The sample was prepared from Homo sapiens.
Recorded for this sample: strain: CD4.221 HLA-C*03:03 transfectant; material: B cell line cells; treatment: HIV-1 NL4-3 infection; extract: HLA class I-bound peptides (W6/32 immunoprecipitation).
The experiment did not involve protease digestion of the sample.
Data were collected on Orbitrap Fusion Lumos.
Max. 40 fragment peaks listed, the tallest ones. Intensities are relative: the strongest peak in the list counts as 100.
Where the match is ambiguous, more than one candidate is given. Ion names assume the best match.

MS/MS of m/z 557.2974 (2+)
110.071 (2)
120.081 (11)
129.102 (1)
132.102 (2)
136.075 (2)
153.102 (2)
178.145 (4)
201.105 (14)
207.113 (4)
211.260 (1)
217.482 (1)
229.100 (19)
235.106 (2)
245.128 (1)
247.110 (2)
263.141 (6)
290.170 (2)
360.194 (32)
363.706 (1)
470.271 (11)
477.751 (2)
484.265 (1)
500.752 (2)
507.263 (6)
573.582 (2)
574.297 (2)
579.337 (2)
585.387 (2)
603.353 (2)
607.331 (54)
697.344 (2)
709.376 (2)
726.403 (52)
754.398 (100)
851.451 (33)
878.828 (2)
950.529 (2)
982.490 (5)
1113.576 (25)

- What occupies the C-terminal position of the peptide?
  L/I, leucine or isoleucine.

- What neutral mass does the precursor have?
  (m/z − 1.00728) × 2 = 1112.580 Da.

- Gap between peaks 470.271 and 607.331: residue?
  The gap equals 137.060 and corresponds to histidine (H), which has a residue mass of 137.059.

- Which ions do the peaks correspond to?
  y1 +L at 132.102, y2 +M at 263.141, y3 +P at 360.194, y4 +F at 507.263, b4 at 470.271, b5 +H at 607.331, b6 +F at 754.398, b7 +P at 851.451, b8 +M at 982.490, a5 at 579.337, a6 at 726.403, internal-PM-28 at 201.105, internal-PM at 229.100, internal-FP at 245.128, imm. H at 110.071, imm. F at 120.081

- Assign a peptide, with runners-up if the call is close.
  RALEHFPML (confident)

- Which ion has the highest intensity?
  That's b6 at m/z 754.398, in other words the first 6 residues (RALEHF), charge 1+.

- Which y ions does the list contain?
  y1, y2, y3 and y4.